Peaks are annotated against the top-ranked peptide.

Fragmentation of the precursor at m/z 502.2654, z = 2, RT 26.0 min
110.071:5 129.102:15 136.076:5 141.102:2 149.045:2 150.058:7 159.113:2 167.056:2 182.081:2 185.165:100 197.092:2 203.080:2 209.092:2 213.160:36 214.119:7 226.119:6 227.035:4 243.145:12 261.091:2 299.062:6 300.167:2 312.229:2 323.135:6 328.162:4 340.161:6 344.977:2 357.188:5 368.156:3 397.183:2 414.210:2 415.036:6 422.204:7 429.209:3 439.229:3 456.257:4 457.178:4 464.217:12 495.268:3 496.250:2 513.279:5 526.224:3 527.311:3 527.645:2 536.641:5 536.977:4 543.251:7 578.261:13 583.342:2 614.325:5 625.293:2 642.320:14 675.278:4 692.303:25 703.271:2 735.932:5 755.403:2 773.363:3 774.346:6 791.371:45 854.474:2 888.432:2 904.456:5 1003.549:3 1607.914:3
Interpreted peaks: 150.06 y1 +M, 464.22 y4 +KGE, 578.26 y5 +N, 692.30 y6 +N, 791.37 y7 +V, 904.46 y8 +I, 213.16 b2 +VI, 312.23 b3 +V, 854.47 b8, 261.09 y2-H2O, 675.28 y6-NH3, 773.36 y7-H2O, 774.35 y7-NH3, 185.17 a2, 214.12 VN internal, 243.15 NK internal, 300.17 NKG internal, 328.16 VNN internal, 357.19 NNK internal, 414.21 NNKG internal, 429.21 NKGE internal, 456.26 VNNK internal
Best match: VIVNNKGEM
Est. probability: 99%
Chemical formula: C42H74N12O14S | Theoretical neutral mass: 1002.5168 Da | Precursor error: -0.6 ppm | Explained intensity: 64% | Bond coverage: 6 of 8 | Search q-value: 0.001 | Protein: Large ribosomal subunit protein uL14 (RPL23, P62829) | Position in protein: 104-112 | Species: Homo sapiens | Order not shown by the fragments: K6-E8

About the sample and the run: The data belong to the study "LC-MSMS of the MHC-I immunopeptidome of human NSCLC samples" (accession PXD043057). The sample was prepared from Homo sapiens. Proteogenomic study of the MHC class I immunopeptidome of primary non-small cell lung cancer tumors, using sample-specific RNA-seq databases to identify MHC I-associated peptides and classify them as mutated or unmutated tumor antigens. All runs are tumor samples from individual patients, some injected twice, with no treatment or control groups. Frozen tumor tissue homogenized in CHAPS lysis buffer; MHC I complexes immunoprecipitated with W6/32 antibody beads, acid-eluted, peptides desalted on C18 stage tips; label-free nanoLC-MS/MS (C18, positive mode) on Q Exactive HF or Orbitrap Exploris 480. Measurement was carried out with no protease digestion.